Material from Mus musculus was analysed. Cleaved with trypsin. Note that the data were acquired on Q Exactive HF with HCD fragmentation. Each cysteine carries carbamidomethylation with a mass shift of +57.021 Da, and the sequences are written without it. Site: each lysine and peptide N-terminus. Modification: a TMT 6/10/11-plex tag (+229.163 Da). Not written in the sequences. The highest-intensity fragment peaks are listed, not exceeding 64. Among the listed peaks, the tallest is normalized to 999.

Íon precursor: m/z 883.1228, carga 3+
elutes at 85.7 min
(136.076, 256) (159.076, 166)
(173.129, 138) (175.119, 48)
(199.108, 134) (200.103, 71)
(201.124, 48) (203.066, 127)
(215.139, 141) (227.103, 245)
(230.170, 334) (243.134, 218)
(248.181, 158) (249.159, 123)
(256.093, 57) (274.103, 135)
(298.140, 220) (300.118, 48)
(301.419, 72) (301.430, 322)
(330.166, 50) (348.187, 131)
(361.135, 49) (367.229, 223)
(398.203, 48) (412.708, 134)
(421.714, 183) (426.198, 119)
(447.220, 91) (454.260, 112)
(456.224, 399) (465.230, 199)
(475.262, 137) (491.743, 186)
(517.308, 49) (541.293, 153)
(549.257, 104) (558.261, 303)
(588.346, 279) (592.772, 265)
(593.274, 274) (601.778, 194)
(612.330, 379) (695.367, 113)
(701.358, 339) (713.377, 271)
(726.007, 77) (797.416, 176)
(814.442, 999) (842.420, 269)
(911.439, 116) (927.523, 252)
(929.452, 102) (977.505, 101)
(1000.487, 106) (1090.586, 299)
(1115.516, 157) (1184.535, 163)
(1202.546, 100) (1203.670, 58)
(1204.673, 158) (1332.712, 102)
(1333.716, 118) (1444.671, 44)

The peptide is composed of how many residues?
22 residues in total.

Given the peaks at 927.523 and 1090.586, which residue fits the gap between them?
Gap: 163.063 | Match: tyrosine (Y) | Residue mass: 163.063

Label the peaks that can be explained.
136.076 is imm. Y | 159.076 is internal SA | 173.129 is internal SI-CO | 199.108 is internal PE-CO | 200.103 is internal AQ | 201.124 is internal SI | 203.066 is internal DS | 215.139 is internal IE-CO | 227.103 is internal PE | 230.170 is cleaved tag | 243.134 is internal IE | 256.093 is internal SAD-H2O | 274.103 is internal SAD | 298.140 is internal PEA | 330.166 is internal SIE | 348.187 is b5-H2O 2+ | 361.135 is internal SADS | 367.229 is b1 | 412.708 is b6-H2O 2+ | 421.714 is b6 2+ | 426.198 is internal PEAQ | 454.260 is b2 | 456.224 is b7-H2O 2+ | 465.230 is b7 2+ | 491.743 is b8-H2O 2+ | 517.308 is y4 | 541.293 is b3 | 549.257 is b9-H2O 2+ | 558.261 is b9 2+ | 588.346 is y5 | 592.772 is b10-H2O 2+ | 593.274 is b10-H2O 2+ iso1 | 601.778 is b10 2+ | 612.330 is b4 | 695.367 is b5-H2O | 713.377 is b5 | 797.416 is y7-NH3 | 814.442 is y7 | 842.420 is b6 | 911.439 is b7-H2O | 927.523 is y8 | 929.452 is b7 | 1000.487 is b8 | 1090.586 is y9 | 1115.516 is b9 | 1184.535 is b10-H2O | 1202.546 is b10 | 1203.670 is y10 | 1332.712 is y11 | 1333.716 is y11 iso1 | 1444.671 is b12

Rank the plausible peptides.
- HSSATESADSIEIYIPEAQTRL [almost certain]